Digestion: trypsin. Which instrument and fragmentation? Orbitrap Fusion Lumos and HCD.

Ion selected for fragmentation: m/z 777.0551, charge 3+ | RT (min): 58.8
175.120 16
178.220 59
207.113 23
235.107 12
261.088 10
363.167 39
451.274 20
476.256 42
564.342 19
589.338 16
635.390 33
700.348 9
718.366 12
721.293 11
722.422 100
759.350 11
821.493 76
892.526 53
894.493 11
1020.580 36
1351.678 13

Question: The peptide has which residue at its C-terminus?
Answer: Arginine [R].

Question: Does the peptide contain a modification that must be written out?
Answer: None to report.

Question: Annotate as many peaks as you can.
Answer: y(1) 175.120, a(2) 207.113, b(2) 235.107, b(3) 363.167, y(3) 451.274, b(4) 476.256, y(4) 564.342, b(5) 589.338, y(5) 635.390, b(6) 718.366, y(6) 722.422, y(7) 821.493, y(8) 892.526, y(9) 1020.580, y(12) 1351.678

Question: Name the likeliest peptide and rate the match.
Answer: SFQLIEMEDSEQAVSALYLR (confidence 99%)

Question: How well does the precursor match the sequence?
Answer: Computed m/z 777.0509, giving +5.5 ppm error.

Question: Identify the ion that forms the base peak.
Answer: mz=722.422; ion=y(6); description=the last 6 residues (SALYLR), charge 1+

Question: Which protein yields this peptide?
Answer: Uncharacterized protein (I4F81_002657, A0ACC3BQS2, Pyropia yezoensis), residues 89 to 108.

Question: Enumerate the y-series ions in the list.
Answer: y1, y3, y4, y5, y6, y7, y8, y9 and y12.